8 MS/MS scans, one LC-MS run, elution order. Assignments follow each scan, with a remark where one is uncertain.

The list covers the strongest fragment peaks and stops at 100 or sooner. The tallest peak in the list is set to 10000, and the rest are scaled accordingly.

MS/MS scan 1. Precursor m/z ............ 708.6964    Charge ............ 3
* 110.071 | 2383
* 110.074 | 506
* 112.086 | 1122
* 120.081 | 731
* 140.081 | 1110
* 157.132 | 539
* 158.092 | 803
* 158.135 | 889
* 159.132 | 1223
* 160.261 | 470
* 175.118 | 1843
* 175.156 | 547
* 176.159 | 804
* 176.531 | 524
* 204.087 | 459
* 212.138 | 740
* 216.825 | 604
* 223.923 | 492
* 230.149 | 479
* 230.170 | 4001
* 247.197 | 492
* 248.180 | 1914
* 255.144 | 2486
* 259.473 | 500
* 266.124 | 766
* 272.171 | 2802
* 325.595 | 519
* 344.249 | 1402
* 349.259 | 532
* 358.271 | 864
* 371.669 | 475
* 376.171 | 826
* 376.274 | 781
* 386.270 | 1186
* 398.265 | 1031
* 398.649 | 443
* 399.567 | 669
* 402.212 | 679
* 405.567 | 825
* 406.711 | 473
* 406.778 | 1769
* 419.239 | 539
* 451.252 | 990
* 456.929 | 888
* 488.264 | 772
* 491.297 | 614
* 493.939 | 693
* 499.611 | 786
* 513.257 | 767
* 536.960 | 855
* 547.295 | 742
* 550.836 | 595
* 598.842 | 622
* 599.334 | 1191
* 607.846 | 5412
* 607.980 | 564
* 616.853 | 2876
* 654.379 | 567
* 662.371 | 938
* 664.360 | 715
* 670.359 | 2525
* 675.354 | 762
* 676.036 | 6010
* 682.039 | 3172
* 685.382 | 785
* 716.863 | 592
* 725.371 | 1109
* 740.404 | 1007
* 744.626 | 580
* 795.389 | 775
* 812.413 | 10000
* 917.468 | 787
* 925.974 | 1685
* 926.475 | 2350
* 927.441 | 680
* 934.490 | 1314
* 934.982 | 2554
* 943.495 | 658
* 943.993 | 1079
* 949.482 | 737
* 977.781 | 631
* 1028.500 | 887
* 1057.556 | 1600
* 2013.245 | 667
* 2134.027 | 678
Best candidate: (+229.16)-RK(+229.16)S(+79.97)GETDHQQFPR (confidence 0.99)
Peak annotations: {"y(1)": 175.118, "y(2)": 272.171, "y(3)": 419.239, "y(4)": 547.295, "y(5)": 675.354, "y(6)": 812.413, "y(6)^2+": 406.711, "y(7)": 927.441, "b(1)": 386.270, "b(8)^2+": 725.371, "y(1)-NH3": 158.092, "y(2)-NH3": 255.144, "y(3)-NH3": 402.212, "y(6)-NH3": 795.389, "b(3)-H3PO4^2+": 406.778, "b(7)-H3PO4^2+": 607.846, "b(9)-H3PO4^2+": 740.404, "parent-H3PO4^3+": 676.036, "int(HQ)": 266.124, "H immonium": 110.071, "R-NH3 immonium": 112.086, "F immonium": 120.081, "tag ion": 230.170}

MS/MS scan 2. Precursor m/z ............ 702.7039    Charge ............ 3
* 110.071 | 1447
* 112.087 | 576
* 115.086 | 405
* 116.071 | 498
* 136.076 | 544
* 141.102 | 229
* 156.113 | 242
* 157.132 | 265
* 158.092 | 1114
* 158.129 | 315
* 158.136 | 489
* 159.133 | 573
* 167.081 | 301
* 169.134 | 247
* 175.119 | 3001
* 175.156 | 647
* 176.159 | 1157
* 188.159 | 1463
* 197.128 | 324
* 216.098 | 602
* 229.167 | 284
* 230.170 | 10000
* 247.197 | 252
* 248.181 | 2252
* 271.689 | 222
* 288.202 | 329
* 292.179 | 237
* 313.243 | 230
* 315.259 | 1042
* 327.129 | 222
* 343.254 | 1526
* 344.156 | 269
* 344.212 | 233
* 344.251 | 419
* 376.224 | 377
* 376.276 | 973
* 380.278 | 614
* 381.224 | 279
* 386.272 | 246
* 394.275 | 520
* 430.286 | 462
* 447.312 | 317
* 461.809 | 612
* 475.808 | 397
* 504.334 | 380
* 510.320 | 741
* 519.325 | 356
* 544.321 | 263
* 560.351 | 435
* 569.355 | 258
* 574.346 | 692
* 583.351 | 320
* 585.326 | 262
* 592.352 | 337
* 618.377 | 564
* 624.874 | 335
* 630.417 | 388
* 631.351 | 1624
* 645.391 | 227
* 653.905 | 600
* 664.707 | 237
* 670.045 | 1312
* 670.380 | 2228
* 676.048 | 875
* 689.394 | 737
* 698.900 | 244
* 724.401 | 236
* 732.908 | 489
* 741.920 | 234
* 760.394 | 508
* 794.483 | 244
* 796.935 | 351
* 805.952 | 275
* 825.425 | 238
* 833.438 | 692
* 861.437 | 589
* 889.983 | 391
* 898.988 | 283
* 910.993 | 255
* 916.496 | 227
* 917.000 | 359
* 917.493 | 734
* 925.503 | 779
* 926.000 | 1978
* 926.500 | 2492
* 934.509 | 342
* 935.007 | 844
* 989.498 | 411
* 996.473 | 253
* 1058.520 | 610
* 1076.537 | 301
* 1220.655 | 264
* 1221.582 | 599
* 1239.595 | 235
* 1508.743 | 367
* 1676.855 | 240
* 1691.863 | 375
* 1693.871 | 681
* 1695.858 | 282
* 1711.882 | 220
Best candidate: (+229.16)-ISK(+229.16)YS(+79.97)QTESQQIR (confidence 0.99)
Peak annotations: {"y(1)": 175.119, "y(2)": 288.202, "y(4)": 544.321, "y(5)": 631.351, "y(6)": 760.394, "y(7)": 861.437, "y(8)": 989.498, "b(1)": 343.254, "b(2)": 430.286, "b(3)^2+": 394.275, "b(4)^2+": 475.808, "y(1)-NH3": 158.092, "y(9)-H3PO4": 1058.520, "y(10)-H3PO4": 1221.582, "y(12)-H3PO4^2+": 833.438, "b(5)-H3PO4^2+": 510.320, "b(6)-H3PO4^2+": 574.346, "b(7)-H3PO4^2+": 624.874, "b(8)-H3PO4^2+": 689.394, "b(9)-H3PO4^2+": 732.908, "b(10)-H3PO4^2+": 796.935, "a(1)": 315.259, "parent-H3PO4^3+": 670.045, "int(SQQ)": 344.156, "R-NH3 immonium": 112.087, "Y immonium": 136.076, "tag ion": 230.170, "parent-H3PO4^3+ 13C": 670.380}

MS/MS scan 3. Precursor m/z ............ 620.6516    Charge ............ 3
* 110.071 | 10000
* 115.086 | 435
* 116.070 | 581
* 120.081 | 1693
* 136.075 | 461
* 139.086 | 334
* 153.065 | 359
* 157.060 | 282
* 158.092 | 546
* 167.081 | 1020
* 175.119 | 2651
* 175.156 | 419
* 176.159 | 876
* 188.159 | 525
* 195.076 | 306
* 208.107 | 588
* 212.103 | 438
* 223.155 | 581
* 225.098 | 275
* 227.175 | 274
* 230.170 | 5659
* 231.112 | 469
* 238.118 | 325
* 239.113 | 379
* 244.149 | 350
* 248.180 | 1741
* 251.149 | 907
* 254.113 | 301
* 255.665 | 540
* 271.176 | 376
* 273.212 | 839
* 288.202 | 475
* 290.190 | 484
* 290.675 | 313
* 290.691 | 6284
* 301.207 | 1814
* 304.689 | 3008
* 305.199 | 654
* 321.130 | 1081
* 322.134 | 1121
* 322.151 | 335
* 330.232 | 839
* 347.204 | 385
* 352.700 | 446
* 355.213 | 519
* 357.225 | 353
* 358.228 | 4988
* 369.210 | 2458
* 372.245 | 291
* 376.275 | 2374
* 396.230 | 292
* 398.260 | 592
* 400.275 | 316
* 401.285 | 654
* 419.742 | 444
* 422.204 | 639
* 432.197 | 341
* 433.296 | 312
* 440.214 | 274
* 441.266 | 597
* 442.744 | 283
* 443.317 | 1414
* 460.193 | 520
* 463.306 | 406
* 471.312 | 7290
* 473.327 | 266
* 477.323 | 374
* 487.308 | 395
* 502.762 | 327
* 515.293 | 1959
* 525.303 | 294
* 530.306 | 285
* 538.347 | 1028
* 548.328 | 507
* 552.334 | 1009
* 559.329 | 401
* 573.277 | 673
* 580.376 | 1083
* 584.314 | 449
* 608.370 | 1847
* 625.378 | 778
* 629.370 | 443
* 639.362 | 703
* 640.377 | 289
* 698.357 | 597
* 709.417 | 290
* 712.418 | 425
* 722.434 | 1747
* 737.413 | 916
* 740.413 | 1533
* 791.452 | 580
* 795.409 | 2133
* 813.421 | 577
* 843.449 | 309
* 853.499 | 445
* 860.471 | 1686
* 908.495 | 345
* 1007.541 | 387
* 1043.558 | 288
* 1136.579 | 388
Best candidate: (+229.16)-QLHEFSS(+79.97)PSHLLR (confidence 0.95)
Peak annotations: {"y(1)": 175.119, "y(2)": 288.202, "y(3)": 401.285, "y(4)": 538.347, "y(5)": 625.378, "y(6)": 722.434, "b(1)": 358.228, "b(2)": 471.312, "b(3)": 608.370, "b(3)^2+": 304.689, "b(4)": 737.413, "b(4)^2+": 369.210, "b(5)^2+": 442.744, "y(1)-NH3": 158.092, "y(2)-NH3": 271.176, "y(7)-H3PO4": 791.452, "y(7)-H3PO4^2+": 396.230, "a(1)": 330.232, "a(2)": 443.317, "a(3)": 580.376, "a(4)": 709.417, "int(LH-CO)": 223.155, "int(SH)": 225.098, "int(LL)": 227.175, "int(LH)": 251.149, "int(PSH)": 322.151, "H immonium": 110.071, "F immonium": 120.081, "tag ion": 230.170}

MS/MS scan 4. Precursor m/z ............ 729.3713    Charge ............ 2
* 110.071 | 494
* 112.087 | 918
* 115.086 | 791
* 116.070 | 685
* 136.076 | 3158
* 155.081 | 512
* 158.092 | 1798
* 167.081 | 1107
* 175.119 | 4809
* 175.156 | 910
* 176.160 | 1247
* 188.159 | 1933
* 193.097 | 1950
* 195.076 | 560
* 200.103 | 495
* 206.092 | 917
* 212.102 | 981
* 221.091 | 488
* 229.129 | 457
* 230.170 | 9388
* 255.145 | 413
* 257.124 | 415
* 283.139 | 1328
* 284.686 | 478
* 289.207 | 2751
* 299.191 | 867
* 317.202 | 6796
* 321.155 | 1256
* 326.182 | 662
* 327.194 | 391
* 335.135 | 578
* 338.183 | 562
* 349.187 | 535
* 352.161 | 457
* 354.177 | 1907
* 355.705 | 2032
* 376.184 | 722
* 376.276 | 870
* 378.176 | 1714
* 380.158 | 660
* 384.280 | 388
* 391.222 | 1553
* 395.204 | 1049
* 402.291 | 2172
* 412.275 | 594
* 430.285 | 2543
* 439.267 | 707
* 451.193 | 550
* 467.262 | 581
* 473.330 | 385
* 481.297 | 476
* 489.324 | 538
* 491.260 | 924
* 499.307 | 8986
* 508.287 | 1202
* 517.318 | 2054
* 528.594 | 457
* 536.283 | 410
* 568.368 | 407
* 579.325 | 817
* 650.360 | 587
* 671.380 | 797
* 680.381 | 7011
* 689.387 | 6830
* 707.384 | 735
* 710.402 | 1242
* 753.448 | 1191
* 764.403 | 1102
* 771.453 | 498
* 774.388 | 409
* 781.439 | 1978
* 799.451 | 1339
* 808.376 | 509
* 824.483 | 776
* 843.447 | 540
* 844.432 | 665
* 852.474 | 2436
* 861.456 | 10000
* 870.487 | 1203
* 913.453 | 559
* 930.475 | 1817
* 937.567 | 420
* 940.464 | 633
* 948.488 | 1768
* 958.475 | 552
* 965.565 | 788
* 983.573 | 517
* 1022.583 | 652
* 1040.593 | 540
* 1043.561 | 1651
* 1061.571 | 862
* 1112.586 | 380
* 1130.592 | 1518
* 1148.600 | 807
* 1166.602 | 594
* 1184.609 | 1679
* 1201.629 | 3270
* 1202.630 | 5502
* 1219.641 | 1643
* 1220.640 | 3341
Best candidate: (+229.16)-SLS(+79.97)PGGAALGYR (confidence 0.99)
Peak annotations: {"y(1)": 175.119, "y(2)": 338.183, "y(3)": 395.204, "y(4)": 508.287, "y(5)": 579.325, "y(6)": 650.360, "y(7)": 707.384, "y(8)": 764.403, "y(9)": 861.456, "b(1)": 317.202, "b(2)": 430.285, "b(6)": 808.376, "y(1)-NH3": 158.092, "y(2)-NH3": 321.155, "y(3)-NH3": 378.176, "y(4)-NH3": 491.260, "y(9)-NH3": 844.432, "y(10)-H3PO4": 930.475, "y(11)-H3PO4": 1043.561, "b(2)-H2O": 412.275, "b(3)-H3PO4": 499.307, "b(6)-H3PO4": 710.402, "b(7)-H3PO4": 781.439, "b(8)-H3PO4": 852.474, "b(9)-H3PO4": 965.565, "b(10)-H3PO4": 1022.583, "a(1)": 289.207, "a(2)": 402.291, "parent-H3PO4^2+": 680.381, "int(PG)": 155.081, "int(GY-CO)": 193.097, "int(GAA)": 200.103, "int(PGG)": 212.102, "int(GY)": 221.091, "int(GGAA)": 257.124, "int(PGGA)": 283.139, "int(PGGAA)": 354.177, "int(PGGAAL)": 467.262, "R-NH3 immonium": 112.087, "Y immonium": 136.076, "tag ion": 230.170}

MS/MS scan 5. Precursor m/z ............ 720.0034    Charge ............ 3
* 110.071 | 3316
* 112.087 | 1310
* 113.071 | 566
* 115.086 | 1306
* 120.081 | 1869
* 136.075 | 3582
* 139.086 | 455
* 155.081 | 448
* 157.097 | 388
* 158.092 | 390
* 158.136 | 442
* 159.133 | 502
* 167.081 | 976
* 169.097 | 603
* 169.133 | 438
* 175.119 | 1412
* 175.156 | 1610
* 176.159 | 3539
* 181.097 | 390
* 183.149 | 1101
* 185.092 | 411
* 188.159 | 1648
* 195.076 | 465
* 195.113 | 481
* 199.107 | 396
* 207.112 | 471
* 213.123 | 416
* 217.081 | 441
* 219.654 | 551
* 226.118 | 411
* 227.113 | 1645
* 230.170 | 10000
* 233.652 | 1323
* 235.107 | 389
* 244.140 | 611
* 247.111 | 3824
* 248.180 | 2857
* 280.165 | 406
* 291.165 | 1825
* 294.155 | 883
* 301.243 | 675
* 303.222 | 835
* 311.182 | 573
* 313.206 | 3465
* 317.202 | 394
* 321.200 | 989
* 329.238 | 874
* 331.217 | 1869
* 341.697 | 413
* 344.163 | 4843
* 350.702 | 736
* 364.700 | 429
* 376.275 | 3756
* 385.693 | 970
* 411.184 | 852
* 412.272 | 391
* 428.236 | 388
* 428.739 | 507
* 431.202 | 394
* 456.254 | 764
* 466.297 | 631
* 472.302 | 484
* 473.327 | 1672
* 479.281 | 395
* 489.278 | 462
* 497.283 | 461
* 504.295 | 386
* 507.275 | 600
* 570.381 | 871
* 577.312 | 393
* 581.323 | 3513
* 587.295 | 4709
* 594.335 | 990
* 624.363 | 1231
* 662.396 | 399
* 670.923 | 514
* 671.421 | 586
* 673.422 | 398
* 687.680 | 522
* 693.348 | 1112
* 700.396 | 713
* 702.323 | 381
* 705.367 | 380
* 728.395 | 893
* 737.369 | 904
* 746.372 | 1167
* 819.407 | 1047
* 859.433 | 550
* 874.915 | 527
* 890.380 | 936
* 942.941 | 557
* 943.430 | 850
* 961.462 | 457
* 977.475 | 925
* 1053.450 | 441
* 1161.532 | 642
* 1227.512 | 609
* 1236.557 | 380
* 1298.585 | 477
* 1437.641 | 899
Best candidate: (+229.16)-VHDFPSGNGTGGS(+79.97)FSLNR (confidence 0.80); or (+229.16)-VHDFPSGNGTGGSFS(+79.97)LNR (confidence 0.10); or (+229.16)-VHDFPSGNGT(+79.97)GGSFSLNR (confidence 0.05)
Localization is not certain.
Peak annotations under the best match: {"y(1)": 175.119, "y(4)": 489.278, "b(1)": 329.238, "b(2)": 466.297, "b(2)^2+": 233.652, "b(3)": 581.323, "b(3)^2+": 291.165, "b(4)": 728.395, "b(4)^2+": 364.700, "y(1)-NH3": 158.092, "y(6)-H3PO4": 705.367, "y(8)-H3PO4": 819.407, "y(10)-H3PO4": 977.475, "a(1)": 301.243, "a(4)": 700.396, "H immonium": 110.071, "R-NH3 immonium": 112.087, "F immonium": 120.081, "tag ion": 230.170}

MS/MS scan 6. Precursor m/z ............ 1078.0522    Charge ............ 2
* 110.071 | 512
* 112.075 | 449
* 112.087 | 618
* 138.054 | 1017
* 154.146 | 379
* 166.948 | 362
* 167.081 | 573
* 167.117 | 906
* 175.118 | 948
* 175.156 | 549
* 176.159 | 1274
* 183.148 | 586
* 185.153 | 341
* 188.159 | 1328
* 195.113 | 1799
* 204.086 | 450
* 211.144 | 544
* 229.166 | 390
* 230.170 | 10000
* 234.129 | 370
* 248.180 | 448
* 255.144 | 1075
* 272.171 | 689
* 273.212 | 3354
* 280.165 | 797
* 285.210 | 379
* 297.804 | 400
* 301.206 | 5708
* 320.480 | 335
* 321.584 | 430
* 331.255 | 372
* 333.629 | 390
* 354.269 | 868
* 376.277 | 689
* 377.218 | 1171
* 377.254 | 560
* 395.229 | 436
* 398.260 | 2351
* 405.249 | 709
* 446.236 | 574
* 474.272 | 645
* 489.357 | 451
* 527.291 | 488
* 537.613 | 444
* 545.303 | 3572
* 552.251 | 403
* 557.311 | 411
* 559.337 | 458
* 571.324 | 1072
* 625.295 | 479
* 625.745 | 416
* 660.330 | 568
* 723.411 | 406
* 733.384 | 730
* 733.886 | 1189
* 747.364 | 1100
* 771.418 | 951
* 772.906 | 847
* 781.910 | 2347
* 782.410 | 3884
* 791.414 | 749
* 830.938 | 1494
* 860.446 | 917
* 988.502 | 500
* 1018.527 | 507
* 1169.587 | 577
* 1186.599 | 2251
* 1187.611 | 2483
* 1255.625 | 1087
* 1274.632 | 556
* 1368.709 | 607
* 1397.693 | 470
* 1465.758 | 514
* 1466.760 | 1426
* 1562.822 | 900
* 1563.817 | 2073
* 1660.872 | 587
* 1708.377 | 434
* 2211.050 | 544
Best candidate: (+229.16)-APPPPIS(+79.97)PTQLSDVSSPR (confidence 0.99)
Peak annotations: {"y(1)": 175.118, "y(2)": 272.171, "y(4)": 446.236, "y(5)": 545.303, "y(6)": 660.330, "y(7)": 747.364, "y(8)": 860.446, "y(9)": 988.502, "y(11)": 1186.599, "b(1)": 301.206, "b(2)": 398.260, "y(2)-NH3": 255.144, "y(5)-H2O": 527.291, "y(11)-NH3": 1169.587, "y(12)-H3PO4": 1255.625, "y(13)-H3PO4": 1368.709, "y(14)-H3PO4": 1465.758, "y(14)-H3PO4^2+": 733.384, "y(15)-H3PO4": 1562.822, "y(15)-H3PO4^2+": 781.910, "a(1)": 273.212, "int(PPPI)": 405.249, "R-NH3 immonium": 112.087, "tag ion": 230.170, "y(14)-H3PO4^2+ 13C": 733.886, "y(15)-H3PO4^2+ 13C": 782.410, "y(11) 13C": 1187.611}

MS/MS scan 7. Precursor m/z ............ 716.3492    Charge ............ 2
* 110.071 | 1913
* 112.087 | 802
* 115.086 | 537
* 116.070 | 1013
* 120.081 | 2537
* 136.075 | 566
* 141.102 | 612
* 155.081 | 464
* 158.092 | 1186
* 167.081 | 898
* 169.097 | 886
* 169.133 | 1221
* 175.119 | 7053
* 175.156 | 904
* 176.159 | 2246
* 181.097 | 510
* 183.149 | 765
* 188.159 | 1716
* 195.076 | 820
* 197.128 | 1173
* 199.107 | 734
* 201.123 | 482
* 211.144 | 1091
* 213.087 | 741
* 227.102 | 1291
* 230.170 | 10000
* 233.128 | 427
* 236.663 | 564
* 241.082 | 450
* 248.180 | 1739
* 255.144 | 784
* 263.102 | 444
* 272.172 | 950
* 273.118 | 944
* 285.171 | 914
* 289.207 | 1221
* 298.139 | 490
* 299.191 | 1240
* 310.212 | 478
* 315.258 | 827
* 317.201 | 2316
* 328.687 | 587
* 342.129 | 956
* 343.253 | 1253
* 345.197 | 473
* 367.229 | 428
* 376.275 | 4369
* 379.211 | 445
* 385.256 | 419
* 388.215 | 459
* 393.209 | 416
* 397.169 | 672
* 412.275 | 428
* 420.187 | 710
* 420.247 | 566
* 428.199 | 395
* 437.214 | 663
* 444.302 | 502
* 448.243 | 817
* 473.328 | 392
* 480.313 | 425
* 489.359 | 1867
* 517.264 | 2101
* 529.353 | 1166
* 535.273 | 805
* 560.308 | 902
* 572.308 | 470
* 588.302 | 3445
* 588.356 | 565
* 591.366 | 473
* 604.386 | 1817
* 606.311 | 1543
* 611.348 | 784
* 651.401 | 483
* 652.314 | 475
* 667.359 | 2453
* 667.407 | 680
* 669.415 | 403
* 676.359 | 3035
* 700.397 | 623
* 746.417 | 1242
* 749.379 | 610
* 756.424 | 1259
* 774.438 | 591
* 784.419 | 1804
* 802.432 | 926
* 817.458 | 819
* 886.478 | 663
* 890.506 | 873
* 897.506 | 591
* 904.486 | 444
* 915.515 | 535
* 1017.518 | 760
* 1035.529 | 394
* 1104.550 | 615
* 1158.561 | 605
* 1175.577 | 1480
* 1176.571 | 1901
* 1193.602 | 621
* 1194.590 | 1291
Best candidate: (+229.16)-SMS(+79.97)APVIFDR (confidence 0.95)
Peak annotations: {"y(1)": 175.119, "y(3)": 437.214, "y(6)": 746.417, "y(7)": 817.458, "b(1)": 317.201, "b(2)": 448.243, "y(1)-NH3": 158.092, "y(2)-NH3": 273.118, "y(3)-NH3": 420.187, "y(8)-H3PO4": 886.478, "y(9)-H3PO4": 1017.518, "b(3)-H3PO4": 517.264, "b(4)-H3PO4": 588.302, "b(6)-H3PO4": 784.419, "b(7)-H3PO4": 897.506, "a(1)": 289.207, "a(2)": 420.247, "parent-H3PO4^2+": 667.359, "int(PVI)": 310.212, "int(PVIFD)": 572.308, "R-NH3 immonium": 112.087, "F immonium": 120.081, "tag ion": 230.170}

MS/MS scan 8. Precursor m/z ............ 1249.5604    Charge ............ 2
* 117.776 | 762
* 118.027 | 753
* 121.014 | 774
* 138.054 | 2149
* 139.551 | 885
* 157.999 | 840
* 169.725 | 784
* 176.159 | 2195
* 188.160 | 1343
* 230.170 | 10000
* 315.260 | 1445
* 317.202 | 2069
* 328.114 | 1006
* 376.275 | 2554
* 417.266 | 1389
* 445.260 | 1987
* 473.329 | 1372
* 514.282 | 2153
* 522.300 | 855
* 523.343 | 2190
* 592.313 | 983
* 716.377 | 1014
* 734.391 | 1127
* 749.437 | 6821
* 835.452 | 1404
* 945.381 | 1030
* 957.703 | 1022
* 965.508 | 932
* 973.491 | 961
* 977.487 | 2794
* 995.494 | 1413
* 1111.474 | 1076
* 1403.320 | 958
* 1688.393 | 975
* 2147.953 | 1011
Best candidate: (+229.16)-SQS(+79.97)TTFNPDDMSEPEFK(+229.16) (confidence 0.70); or (+229.16)-SQSTTFNPDDMS(+79.97)EPEFK(+229.16) (confidence 0.10); or (+229.16)-SQSTT(+79.97)FNPDDMSEPEFK(+229.16) (confidence 0.10); or (+229.16)-SQST(+79.97)TFNPDDMSEPEFK(+229.16) (confidence 0.10)
Localization is not certain.
Peak annotations under the best match: {"y(1)": 376.275, "y(2)": 523.343, "y(4)": 749.437, "y(6)": 965.508, "b(1)": 317.202, "b(2)": 445.260, "b(3)-H3PO4": 514.282, "b(5)-H3PO4": 716.377, "b(7)-H3PO4": 977.487, "a(2)": 417.266, "int(PDD)": 328.114, "tag ion": 230.170}

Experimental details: The sample was sourced from Homo sapiens. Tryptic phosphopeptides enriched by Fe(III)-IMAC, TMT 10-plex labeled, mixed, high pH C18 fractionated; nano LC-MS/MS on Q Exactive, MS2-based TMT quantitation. Recorded for this sample: material: biliary tract cancer cells; strain: KKU-213; time: 30 min; extract: Fe(III)-IMAC phosphopeptide enrichment. Enzymatic digestion was performed using trypsin. Note that the instrument was Q Exactive.